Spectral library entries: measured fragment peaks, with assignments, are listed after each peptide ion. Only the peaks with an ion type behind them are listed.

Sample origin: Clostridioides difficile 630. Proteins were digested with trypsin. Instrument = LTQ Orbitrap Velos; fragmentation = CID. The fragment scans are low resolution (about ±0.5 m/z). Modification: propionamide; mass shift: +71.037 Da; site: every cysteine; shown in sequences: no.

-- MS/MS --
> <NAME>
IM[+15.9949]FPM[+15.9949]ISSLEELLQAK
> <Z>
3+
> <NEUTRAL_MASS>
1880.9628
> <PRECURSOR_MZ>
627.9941
#Product m/z | int | annotation
218.20 | 8 | y2
328.25 | 9 | y3-H2O
329.26 | 11 | y3-NH3
346.23 | 33 | y3
408.24 | 5 | b3
426.88 | 28 | b7(2+)
459.31 | 52 | y4
460.39 | 9 | y4 M+1
461.39 | 13 | b8-H2O(2+)
470.40 | 3 | b8(2+)
472.50 | 7 | y8(2+)
515.85 | 5 | y9(2+)
517.84 | 33 | b9-H2O(2+)
559.60 | 9 | y10(2+)
572.44 | 18 | y5
573.40 | 6 | y5 M+1
591.44 | 24 | b10(2+)
616.25 | 58 | y11(2+)
652.34 | 13 | b5
653.38 | 4 | b5 M+1
656.01 | 43 | b11(2+)
701.50 | 30 | y6
702.48 | 8 | y6 M+1
712.54 | 100 | b12(2+)
765.42 | 32 | b6
766.43 | 8 | b6 M+1
769.15 | 87 | b13(2+)
813.47 | 6 | y7-NH3
830.58 | 45 | y7
831.65 | 16 | y7 M+1
833.08 | 22 | b14(2+)
852.54 | 12 | b7
853.50 | 4 | b7 M+1
868.37 | 30 | b15(2+)
921.41 | 13 | b8-H2O
922.51 | 5 | b8-H2O M+1
939.46 | 13 | b8
940.57 | 4 | b8 M+1
943.58 | 7 | y8
944.64 | 3 | y8 M+1
1030.74 | 12 | y9
1031.74 | 7 | y9 M+1
1052.63 | 8 | b9
1053.55 | 4 | b9 M+1
1117.68 | 3 | y10
1310.66 | 16 | b11
1311.76 | 9 | b11 M+1
1423.82 | 6 | b12
1424.78 | 3 | b12 M+1
Match probability: 0.99

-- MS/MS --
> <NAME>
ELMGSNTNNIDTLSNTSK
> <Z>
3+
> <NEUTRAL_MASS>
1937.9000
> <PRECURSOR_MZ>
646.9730
#Product m/z | int | annotation
356.13 | 16 | b3-H2O
449.28 | 11 | y4
481.19 | 18 | b9(2+)
536.28 | 51 | y5
537.78 | 39 | b10(2+) or y10-H2O(2+)
693.40 | 44 | b13-H2O(2+)
702.47 | 53 | b13(2+) or y13-H2O(2+)
745.94 | 21 | b14(2+) or y14-H2O(2+)
750.41 | 33 | y7
751.44 | 14 | y7 M+1
774.59 | 45 | y15-H2O(2+)
783.58 | 21 | y15(2+)
840.10 | 25 | y16-H2O(2+)
847.43 | 31 | b8 or y8-H2O
865.46 | 100 | y8
866.54 | 18 | y8 M+1
961.33 | 41 | b9
1074.50 | 12 | b10
Match probability: 0.98

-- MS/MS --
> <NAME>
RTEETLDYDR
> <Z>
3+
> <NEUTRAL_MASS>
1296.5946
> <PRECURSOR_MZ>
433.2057
#Product m/z | int | annotation
284.67 | 13 | y4(2+)
290.23 | 6 | y2
341.26 | 15 | y5(2+)
356.76 | 53 | b6-H2O(2+)
365.78 | 38 | b6(2+)
414.27 | 14 | b7-H2O(2+)
423.40 | 34 | b7(2+)
453.29 | 29 | y3
454.23 | 2 | y3 M+1
516.34 | 11 | b4
568.33 | 100 | y4
569.38 | 6 | y4 M+1
599.38 | 16 | b5-H2O
617.37 | 38 | b5
618.52 | 7 | b5 M+1
681.40 | 7 | y5
730.47 | 9 | b6
Match probability: 0.98

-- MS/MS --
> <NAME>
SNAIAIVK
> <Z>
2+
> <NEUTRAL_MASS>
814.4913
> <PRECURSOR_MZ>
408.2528
#Product m/z | int | annotation
147.26 | 7 | y1
185.19 | 9 | b2-NH3
202.20 | 41 | b2
246.29 | 10 | y2
273.19 | 23 | b3
341.26 | 29 | y3-H2O
359.37 | 9 | y3
360.37 | 2 | y3 M+1
399.51 | 57 | parent-H2O(2+)
430.38 | 79 | y4
431.37 | 13 | y4 M+1
440.30 | 5 | b5-NH3
457.34 | 4 | b5
543.50 | 42 | y5
544.47 | 11 | y5 M+1
553.42 | 6 | b6-NH3
554.43 | 3 | b6-NH3 M+1
570.39 | 4 | b6
571.39 | 2 | b6 M+1
614.50 | 100 | y6
615.46 | 28 | y6 M+1
652.43 | 10 | b7-NH3
653.42 | 3 | b7-NH3 M+1
669.45 | 5 | b7
670.44 | 2 | b7 M+1
Match probability: 0.99